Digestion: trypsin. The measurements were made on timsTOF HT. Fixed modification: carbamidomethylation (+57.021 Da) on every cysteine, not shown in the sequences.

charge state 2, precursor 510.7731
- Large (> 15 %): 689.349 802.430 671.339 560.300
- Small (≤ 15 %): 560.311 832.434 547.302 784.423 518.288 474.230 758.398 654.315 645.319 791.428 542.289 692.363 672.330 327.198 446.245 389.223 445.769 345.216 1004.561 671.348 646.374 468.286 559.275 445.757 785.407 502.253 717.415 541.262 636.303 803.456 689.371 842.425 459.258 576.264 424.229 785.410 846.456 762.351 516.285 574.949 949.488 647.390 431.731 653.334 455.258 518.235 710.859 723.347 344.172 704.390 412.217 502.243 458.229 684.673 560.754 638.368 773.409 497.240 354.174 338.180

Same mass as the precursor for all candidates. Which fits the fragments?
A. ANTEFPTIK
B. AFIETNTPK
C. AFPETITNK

Option B.

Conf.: 0.99
Ions assigned:
* 345.216 = y3
* 459.258 = y4
* 560.300 = y5
* 689.349 = y6
* 802.430 = y7
* 949.488 = y8
* 327.198 = y3-H2O
* 542.289 = y5-H2O
* 671.339 = y6-H2O
* 672.330 = y6-NH3
* 784.423 = y7-H2O
* 785.407 = y7-NH3
* 502.253 = parent-NH3^2